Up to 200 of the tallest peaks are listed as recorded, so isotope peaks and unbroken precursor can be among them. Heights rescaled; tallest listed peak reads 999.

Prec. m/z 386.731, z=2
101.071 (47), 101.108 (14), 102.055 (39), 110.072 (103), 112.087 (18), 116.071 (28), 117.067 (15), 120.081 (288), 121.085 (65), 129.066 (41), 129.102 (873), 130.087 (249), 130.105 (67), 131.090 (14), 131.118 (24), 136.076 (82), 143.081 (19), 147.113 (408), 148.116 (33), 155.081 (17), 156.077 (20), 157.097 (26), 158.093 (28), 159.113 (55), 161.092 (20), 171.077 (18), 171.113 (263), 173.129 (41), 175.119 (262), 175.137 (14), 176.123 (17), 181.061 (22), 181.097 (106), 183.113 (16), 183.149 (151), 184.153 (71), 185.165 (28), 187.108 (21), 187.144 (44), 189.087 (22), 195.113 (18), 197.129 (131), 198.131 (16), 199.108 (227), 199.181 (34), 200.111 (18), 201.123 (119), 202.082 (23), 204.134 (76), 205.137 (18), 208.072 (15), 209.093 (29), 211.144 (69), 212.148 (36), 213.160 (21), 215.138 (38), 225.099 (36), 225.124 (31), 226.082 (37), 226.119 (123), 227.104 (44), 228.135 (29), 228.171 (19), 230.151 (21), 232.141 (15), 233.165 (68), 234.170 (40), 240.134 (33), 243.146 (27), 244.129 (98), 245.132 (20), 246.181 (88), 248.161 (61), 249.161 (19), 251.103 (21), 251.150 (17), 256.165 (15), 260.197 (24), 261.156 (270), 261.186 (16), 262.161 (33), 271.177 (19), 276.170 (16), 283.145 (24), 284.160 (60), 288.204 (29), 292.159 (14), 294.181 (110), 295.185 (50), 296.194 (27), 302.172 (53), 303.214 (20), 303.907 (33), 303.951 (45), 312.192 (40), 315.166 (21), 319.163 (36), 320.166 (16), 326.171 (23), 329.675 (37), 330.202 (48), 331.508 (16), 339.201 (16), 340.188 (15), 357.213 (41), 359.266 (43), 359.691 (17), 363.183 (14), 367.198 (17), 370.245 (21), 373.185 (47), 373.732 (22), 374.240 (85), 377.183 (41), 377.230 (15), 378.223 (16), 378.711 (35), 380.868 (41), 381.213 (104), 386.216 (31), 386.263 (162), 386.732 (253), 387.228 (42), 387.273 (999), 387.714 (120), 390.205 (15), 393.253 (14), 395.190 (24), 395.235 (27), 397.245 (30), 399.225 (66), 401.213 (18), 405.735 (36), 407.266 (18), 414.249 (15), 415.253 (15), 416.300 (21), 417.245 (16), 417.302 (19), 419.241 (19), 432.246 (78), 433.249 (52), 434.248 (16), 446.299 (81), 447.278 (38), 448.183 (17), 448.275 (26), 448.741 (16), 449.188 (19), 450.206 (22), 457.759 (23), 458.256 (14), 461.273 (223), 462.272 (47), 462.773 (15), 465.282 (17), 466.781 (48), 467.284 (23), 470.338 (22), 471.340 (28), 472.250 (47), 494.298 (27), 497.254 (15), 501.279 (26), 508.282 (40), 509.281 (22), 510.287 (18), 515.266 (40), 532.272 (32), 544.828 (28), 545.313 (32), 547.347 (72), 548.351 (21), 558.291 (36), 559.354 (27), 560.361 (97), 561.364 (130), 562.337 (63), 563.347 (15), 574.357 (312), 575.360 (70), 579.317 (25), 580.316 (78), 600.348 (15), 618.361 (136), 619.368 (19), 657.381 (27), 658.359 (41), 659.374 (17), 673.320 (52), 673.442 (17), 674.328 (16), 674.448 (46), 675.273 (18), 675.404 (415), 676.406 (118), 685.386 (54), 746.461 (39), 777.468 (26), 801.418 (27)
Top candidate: LTPSQVK, secure, 98%
Modifications: none
Monoisotopic mass: 771.4491 Da
Explained intensity: 25%
Backbone bonds with an ion: 6 of 6
Protein's organism: Mus musculus
Neutral mass: 771.447 Da
Interpreted peaks: y1-H2O+ = 129.102, y1+ = 147.113, precursor++ = 386.732, y1-NH3+ = 130.087, y4+ = 461.273, b2-H2O+ = 197.129, b3-H2O+ = 294.181, b4-H2O+ = 381.213, y2+ = 246.181, y3+ = 374.240, y1-H2O+ isotope = 130.105, b4+ = 399.225, b3-H2O+ isotope = 295.185, y4+ isotope = 462.272, immonium Q = 101.071, a2+ = 187.144, y3-NH3+ = 357.213, b3+ = 312.192, b2+ = 215.138, y1+ isotope = 148.116, y2-H2O+ = 228.171, y6+ = 659.374, b2-H2O+ isotope = 198.131, precursor-NH3++ = 378.223, immonium K = 101.108, y1-NH3+ isotope = 131.090

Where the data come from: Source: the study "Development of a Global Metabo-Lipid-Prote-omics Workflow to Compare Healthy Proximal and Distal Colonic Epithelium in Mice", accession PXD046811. Sample: Mus musculus. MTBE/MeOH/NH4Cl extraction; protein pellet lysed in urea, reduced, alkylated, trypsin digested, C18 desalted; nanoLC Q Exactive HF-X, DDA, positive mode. Sample details: genotype: wild type; health: healthy. Proteins were subjected to digestion with trypsin. Fragmentation by HCD; spectra measured on Q Exactive HF-X.